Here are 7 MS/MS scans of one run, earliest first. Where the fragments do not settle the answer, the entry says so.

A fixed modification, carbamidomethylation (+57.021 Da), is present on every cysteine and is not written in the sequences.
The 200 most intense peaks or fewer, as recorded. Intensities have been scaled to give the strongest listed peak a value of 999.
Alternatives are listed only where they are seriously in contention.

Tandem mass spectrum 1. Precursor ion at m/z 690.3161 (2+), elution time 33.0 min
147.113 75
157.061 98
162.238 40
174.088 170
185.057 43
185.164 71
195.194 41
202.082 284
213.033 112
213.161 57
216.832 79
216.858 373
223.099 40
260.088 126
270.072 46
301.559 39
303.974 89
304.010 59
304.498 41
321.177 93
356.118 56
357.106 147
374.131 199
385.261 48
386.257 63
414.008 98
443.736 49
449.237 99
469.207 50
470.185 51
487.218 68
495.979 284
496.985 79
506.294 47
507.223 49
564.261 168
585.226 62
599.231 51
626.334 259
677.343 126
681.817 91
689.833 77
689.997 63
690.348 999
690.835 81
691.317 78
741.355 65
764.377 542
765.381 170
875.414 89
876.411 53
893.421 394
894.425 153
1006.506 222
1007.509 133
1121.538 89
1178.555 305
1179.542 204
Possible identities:
* NSGDLESLDQSSK (confidence 0.99)
Modified residues: none; Formula: C54H90N16O26; Calculated mass: 1378.6212 Da; Order taken from the database: N1-S2
What each peak is:
764.377  y7
893.421  y8
1178.555  y11
202.082  b2
1006.506  y9
374.131  b4
174.088  a2
765.381  y7 13C
564.261  y5
894.425  y8 13C
357.106  b4-17
1007.509  y9 13C
677.343  y6
260.088  int SGD
449.237  y4
321.177  y3
875.414  y8-18
1121.538  y10
147.113  y1
487.218  b5
356.118  b4-18
876.411  y8-18 13C
599.231  b6-17
470.185  b5-17
469.207  b5-18
185.057  b2-17

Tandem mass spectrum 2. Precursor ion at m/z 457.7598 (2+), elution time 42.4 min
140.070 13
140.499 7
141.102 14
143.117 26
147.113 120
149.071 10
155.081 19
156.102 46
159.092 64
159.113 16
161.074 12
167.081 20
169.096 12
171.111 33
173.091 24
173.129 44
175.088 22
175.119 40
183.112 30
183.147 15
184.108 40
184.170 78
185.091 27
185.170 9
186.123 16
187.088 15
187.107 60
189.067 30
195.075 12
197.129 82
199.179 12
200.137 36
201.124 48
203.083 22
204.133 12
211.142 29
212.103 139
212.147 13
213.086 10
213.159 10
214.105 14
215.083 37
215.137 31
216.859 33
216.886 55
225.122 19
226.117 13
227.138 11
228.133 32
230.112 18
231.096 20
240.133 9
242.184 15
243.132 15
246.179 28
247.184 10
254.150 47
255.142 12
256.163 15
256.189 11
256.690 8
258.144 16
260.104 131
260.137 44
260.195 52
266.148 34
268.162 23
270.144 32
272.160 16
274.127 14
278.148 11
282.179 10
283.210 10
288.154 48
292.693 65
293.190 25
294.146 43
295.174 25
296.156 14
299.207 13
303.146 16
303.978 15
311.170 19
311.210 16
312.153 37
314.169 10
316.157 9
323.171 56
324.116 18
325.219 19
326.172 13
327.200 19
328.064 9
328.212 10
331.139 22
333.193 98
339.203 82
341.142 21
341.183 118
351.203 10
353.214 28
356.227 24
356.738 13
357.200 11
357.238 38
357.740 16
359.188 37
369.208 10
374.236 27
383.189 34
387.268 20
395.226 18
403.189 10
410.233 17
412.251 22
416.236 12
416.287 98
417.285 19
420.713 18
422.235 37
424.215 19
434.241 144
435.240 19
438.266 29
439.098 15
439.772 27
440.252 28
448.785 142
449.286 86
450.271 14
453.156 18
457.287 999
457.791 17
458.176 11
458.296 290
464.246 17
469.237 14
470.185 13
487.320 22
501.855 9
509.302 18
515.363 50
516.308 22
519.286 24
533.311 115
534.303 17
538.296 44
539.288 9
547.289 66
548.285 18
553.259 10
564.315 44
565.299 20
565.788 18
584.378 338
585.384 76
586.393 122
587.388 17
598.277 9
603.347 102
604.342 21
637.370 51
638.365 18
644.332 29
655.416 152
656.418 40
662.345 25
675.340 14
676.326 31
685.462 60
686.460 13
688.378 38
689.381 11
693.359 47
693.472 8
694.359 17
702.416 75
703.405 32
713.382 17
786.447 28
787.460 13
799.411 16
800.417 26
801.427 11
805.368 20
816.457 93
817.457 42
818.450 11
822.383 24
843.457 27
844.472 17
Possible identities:
* AGMAPLQVK (confidence 0.99)
Modified residues: none; Formula: C40H71N11O11S; Calculated mass: 913.5055 Da; Order taken from the database: none
What each peak is:
584.378  y5
655.416  y6
260.104  b3
147.113  y1
585.384  y5 13C
292.693  y5(2+)
656.418  y6 13C
422.235  y8(2+)
786.447  y7
246.179  y2
843.457  y8
374.236  y3
356.227  y3-18
487.320  y4
331.139  b4
303.146  a4
247.184  y2 13C
328.212  y6(2+)

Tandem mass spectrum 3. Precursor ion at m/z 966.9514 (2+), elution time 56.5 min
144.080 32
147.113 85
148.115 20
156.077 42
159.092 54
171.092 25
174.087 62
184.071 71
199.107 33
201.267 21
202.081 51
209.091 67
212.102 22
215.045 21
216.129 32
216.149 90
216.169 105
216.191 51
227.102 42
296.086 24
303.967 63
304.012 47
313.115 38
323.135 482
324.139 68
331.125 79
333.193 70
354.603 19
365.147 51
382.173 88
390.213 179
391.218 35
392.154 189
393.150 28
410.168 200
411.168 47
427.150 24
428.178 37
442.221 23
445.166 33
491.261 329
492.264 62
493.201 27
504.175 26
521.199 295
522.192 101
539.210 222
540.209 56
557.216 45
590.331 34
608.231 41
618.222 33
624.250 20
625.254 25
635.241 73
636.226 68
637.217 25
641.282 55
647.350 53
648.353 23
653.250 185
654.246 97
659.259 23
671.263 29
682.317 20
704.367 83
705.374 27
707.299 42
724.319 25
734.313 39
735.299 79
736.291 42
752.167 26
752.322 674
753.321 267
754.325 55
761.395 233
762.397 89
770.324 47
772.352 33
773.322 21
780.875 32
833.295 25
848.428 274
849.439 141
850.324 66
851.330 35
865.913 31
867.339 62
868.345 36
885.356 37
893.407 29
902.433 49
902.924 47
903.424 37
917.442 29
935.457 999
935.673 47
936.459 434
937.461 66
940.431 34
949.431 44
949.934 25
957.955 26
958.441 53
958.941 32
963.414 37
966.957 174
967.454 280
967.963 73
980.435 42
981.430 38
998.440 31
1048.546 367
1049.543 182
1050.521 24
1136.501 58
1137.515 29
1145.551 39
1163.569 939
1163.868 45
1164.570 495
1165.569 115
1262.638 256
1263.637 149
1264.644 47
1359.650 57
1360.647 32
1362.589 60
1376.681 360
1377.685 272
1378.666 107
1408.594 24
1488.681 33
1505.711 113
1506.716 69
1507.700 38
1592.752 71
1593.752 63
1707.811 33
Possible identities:
* EPNSENVDISSGGGVTGWK (confidence 0.99)
Modified residues: none; Formula: C81H125N23O32; Calculated mass: 1931.8861 Da; Protein match: small monomeric GTPase (RAB10, A6QLS9); Residues: 178-196; Order taken from the database: none
What each peak is:
935.457  y10
1163.569  y12
752.322  b7-18
1164.570  y12 13C
323.135  b3-18
936.459  y10 13C
1048.546  y11
1376.681  y14
491.261  y4
848.428  y9
1377.685  y14 13C
753.321  b7-18 13C
1262.638  y13
761.395  y8
539.210  b5-18
410.168  b4-18
653.250  b6-18
1049.543  y11 13C
390.213  y3
1263.637  y13 13C
849.439  y9 13C
1165.569  y12 13C2
1505.711  y15
762.397  y8 13C
147.113  y1
704.367  y7
331.125  int NSE
184.071  int NS-18
1592.752  y16
333.193  y2
1506.716  y15 13C
324.139  b3-18 13C
209.091  b2-18
937.461  y10 13C2
1593.752  y16 13C
174.087  int NS-28
867.339  b8-18
492.264  y4 13C
1359.650  y14-17
540.209  b5-18 13C
754.325  b7-18 13C2
159.092  Imm-W
647.350  y6
958.441  p-17(2+)
202.081  int NS
902.433  y18(2+)
1264.644  y13 13C2
411.168  b4-18 13C
770.324  b7
557.216  b5
980.435  b9-18
227.102  b2
1145.551  y12-18
313.115  int NSE-18
885.356  b8
428.178  b4
868.345  b8-18 13C
391.218  y3 13C
590.331  y5
199.107  a2
445.166  int NSEN
1488.681  y15-17
1360.647  y14-17 13C
958.941  p-17(2+) 13C
998.440  b9
917.442  y10-18
671.263  b6
705.374  y7 13C
957.955  p-18(2+)
648.353  y6 13C
212.102  int PN
148.115  y1 13C

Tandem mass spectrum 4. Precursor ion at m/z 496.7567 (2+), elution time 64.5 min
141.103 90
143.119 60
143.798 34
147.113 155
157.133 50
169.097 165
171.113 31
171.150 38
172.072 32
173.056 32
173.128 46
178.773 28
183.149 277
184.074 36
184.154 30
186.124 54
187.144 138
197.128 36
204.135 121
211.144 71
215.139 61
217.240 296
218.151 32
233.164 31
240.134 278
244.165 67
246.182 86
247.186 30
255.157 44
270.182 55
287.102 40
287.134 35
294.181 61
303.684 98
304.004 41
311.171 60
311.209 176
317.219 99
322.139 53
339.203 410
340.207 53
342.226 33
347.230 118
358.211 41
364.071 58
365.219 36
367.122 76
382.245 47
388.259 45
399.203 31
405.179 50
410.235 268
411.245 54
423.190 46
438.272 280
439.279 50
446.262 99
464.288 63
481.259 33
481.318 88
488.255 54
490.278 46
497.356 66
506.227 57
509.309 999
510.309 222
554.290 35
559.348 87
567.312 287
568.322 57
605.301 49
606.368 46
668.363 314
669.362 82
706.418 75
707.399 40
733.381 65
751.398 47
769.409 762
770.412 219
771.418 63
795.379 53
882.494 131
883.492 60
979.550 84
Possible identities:
* DGNFLELGK (confidence 0.90)
Modified residues: none; Formula: C44H69N11O15; Calculated mass: 991.4975 Da; Protein match: Calcium voltage-gated channel auxiliary subunit alpha2delta 3 (CACNA2D3, A0A3Q1MA75); Residues: 142-150; Order taken from the database: D1-G2
What each peak is:
147.113  y1
204.135  y2
446.262  y4
317.219  y3
559.348  y5
706.418  y6
186.124  y2-18
287.102  b3
173.056  b2

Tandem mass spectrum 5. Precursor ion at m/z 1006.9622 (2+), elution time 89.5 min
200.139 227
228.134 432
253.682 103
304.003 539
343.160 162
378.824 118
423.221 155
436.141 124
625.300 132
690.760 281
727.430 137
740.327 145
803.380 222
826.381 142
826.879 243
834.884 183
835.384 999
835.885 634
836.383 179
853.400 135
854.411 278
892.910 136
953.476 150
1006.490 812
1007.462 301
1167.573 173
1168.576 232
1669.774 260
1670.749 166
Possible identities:
* ENVDIWSVGCIM[Oxidation]GEM[Oxidation]IK (confidence 0.60)
What each peak is:
826.879  y14-18(2+)
1670.749  y14
343.160  b3
740.327  y6
826.381  b7-18
853.400  y7

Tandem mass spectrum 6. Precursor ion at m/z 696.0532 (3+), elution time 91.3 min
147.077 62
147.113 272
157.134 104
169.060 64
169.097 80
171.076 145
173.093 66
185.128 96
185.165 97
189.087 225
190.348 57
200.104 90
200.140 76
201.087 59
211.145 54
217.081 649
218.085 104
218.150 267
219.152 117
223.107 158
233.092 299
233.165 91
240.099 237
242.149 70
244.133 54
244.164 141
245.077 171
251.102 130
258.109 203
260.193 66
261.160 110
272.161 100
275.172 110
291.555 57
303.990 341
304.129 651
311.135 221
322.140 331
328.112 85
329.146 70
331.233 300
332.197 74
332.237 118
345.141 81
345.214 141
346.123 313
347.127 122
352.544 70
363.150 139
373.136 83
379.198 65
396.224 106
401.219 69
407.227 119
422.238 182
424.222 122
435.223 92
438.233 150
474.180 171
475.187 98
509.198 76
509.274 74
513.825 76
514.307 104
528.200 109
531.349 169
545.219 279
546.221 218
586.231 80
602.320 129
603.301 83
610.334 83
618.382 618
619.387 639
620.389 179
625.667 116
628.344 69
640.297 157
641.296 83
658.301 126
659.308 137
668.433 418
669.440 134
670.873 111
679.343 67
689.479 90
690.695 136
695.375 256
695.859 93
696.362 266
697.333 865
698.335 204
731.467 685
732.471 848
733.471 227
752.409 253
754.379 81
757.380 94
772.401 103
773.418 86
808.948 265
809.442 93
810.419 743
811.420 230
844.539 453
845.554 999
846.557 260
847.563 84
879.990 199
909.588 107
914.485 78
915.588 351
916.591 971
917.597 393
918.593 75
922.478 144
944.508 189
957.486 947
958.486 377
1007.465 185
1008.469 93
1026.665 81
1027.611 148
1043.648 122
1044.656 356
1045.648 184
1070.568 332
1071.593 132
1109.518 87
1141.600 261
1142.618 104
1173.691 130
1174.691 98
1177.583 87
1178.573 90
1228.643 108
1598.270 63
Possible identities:
* APPGVPETEEVALQPLLTPK (confidence 0.90)
Modified residues: none; Formula: C95H156N22O30; Calculated mass: 2085.1358 Da; Protein match: Palmitoyltransferase ZDHHC5 (ZDHHC5, E1BLT8); Residues: 641-660; Order taken from the database: A1-P2, P3-V5, P6-E10, V11-A12, L13-Q14, P15-L17
What each peak is:
668.433  y6
147.113  y1
1007.465  b10
422.238  b5
531.349  y10-18(2+)
244.164  y2
345.214  y3
669.440  y6 13C
909.588  y8
1008.469  b10 13C
1177.583  b12
169.097  b2
Probably co-isolated: YSALFLGMAYGAK, 2+, precursor 696.36. Ions: y2 218.150, b2 251.102, y3 275.172, b3 322.140, b4 435.223, y4 438.233, y5 509.274, b6 695.375, y7 697.333, y8 810.419, y9 957.486, y10 1070.568, y11 1141.600, y12 1228.643

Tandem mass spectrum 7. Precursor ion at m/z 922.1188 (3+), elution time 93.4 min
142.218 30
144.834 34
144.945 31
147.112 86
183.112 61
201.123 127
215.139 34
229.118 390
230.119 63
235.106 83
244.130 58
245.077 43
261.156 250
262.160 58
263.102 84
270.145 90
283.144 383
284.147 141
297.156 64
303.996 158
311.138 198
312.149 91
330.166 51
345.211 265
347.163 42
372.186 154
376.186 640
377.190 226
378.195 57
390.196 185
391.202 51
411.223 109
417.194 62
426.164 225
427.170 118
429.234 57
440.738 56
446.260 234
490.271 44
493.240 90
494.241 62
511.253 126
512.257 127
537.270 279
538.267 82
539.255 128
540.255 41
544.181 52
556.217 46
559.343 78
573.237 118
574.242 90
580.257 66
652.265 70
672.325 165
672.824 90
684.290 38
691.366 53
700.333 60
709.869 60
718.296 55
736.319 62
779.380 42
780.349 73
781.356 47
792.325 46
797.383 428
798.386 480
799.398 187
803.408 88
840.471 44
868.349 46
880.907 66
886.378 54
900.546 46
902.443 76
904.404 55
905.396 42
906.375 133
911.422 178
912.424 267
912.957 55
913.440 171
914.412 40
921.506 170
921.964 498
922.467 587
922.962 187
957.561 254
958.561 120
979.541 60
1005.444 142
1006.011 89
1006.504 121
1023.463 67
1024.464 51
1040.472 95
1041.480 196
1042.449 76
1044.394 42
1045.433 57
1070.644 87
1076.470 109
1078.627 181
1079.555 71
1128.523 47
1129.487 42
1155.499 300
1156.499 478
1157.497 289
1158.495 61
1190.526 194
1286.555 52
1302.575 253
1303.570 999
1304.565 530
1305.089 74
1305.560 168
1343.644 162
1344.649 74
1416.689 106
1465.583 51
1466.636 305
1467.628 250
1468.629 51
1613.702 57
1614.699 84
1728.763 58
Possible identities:
* SSLEYSSPAPGGCGDQTLGDLLLTPTK (confidence 0.90)
Modified residues: only the fixed ones; Formula: C118H190N30O44S; Calculated mass: 2763.3273 Da; Protein match: Trifunctional purine biosynthetic protein adenosine-3 (GART, Q59A32); Residues: 634-660; Order taken from the database: S1-E4, P8-G11, G12-D15, Q16-T17, D20-L22, P25-T26
What each peak is:
345.211  y3
957.561  y9
446.260  y4
913.440  y18-17(2+)
1006.504  y20(2+) 13C
958.561  y9 13C
1076.470  b11
270.145  b3-18
1006.011  y20(2+)
1070.644  y10
147.112  y1
559.343  y5
580.257  b5
417.194  b4
736.319  b7-18
429.234  y4-17
912.957  y18-18(2+)
904.404  b9-18
1465.583  b15
900.546  y8
Probably co-isolated: IDFYFDENPYFENK, 2+, precursor 920.91. Ions: b2 229.118, y2 261.156, b3 376.186, y3 390.196, y6 797.383, y7 911.422, y8 1040.472

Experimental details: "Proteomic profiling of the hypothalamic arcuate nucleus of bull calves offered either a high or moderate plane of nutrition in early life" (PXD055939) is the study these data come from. This one is from Bos taurus. The study asks how a high versus moderate plane of nutrition from 2 to 12 weeks of age affects the proteome of the hypothalamic arcuate nucleus in dairy bull calves, in the context of earlier reproductive development. Arcuate nucleus tissue was collected at 12 weeks of age from calves in both diet groups and analysed by label-free proteomics, alongside miRNA and mRNA sequencing. Tissue homogenised with beads, protein extracted and digested with the PreOmics iST kit; peptides in 3% acetonitrile/0.1% formic acid analysed by label-free nanoLC-MS/MS on an M-Class UPLC coupled to a Q Exactive HF-X; MaxQuant/Andromeda search. Sample details: material: hypothalamic arcuate nucleus. Digestion protease: trypsin. MS/MS fragmentation: HCD.